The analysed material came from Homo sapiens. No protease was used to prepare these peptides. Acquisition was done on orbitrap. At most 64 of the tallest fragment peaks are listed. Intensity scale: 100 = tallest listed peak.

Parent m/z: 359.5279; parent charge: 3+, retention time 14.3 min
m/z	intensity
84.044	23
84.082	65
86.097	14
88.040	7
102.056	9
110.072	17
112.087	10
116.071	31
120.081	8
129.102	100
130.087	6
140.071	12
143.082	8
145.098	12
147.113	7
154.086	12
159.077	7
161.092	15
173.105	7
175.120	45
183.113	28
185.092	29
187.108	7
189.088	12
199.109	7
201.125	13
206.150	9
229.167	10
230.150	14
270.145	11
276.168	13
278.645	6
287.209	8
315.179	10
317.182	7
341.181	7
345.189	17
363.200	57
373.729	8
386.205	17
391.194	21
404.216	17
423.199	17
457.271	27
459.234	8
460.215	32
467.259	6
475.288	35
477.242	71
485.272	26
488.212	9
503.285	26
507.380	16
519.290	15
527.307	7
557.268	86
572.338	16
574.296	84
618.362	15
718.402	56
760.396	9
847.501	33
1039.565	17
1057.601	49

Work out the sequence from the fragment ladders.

Precursor (3+) at m/z 359.5279: neutral mass 1075.562 Da.

y series | from C-terminus | start H2O + H+ (19.018):
y1 175.120: +156.102 = R
y2 276.168: +101.048 = T
y3 363.200: +87.032 = S
y4 477.242: +114.042 = N
y5 574.296: +97.054 = P
y7 760.396: +186.100 = possibly S + V
Going from the last y ion to the whole peptide (MH+): 316.17 = a gap, not read here

b series read N-terminus first; origin at a proton (1.007):
b2 189.088: +188.081 = possibly G + M, or S + T
b3 317.182: +128.094 = K
b4 404.216: +87.034 = S
b5 503.285: +99.069 = V

What the steps support is {188.081}KSVPNSTR; they leave the rest open.

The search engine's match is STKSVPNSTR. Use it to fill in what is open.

- ST: calculated 188.080, observed 188.081
Calculated mass 1075.562 Da; observed 1075.562 Da.

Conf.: 99%
Matched peaks:
175.120: y1
276.168: y2
363.200: y3
477.242: y4
574.296: y5
760.396: y7
189.088: b2
317.182: b3
404.216: b4
503.285: b5
345.189: y3-18
459.234: y4-18
460.215: y4-17
557.268: y5-17
278.645: y5-18(2+)
386.205: b4-18
485.272: b5-18
161.092: a2
475.288: a5
84.082: imm(K-17)
112.087: imm(R-17)